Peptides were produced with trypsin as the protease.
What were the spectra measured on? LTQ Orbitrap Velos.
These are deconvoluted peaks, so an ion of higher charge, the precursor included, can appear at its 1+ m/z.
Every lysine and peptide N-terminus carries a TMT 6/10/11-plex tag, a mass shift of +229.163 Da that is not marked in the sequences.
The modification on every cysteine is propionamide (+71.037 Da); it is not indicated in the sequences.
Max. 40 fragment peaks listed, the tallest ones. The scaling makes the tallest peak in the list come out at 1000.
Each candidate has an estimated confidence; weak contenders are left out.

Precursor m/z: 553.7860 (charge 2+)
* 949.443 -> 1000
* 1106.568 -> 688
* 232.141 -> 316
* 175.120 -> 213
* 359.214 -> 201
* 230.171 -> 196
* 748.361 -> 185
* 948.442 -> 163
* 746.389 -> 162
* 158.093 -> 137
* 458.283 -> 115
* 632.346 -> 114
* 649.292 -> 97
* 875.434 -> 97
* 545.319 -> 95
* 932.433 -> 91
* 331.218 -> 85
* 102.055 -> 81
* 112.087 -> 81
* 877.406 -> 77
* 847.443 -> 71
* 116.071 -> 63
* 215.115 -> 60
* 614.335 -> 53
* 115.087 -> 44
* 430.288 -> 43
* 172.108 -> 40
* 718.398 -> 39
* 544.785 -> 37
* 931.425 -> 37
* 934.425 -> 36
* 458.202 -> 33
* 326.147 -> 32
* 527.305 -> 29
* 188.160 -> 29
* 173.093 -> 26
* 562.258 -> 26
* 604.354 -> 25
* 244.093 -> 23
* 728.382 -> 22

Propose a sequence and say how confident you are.
1. EVSSNEGR	confident

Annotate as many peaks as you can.
- 102.055: imm(E)
- 112.087: imm(R-NH3)
- 158.093: y1-NH3+
- 175.120: y1+
- 215.115: y2-NH3+
- 230.171: whole tag
- 232.141: y2+
- 244.093: internal-NE
- 331.218: a1+
- 359.214: b1+
- 430.288: a2+
- 458.202: y4-NH3+
- 458.283: b2+
- 527.305: b3-H2O+
- 544.785: parent-H2O++
- 545.319: b3+
- 562.258: y5+
- 604.354: a4+
- 614.335: b4-H2O+
- 632.346: b4+
- 649.292: y6+
- 718.398: a5+
- 728.382: b5-H2O+
- 746.389: b5+
- 748.361: y7+
- 847.443: a6+
- 875.434: b6+
- 1106.568: parent+

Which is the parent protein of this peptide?
Ras-related protein Rap-2a (Rap2a, Q80ZJ1), residues 125 to 132.

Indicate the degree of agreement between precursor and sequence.
Referenced to the computed m/z of 553.7856, the error is +0.7 ppm.

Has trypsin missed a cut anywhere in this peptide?
Zero missed sites.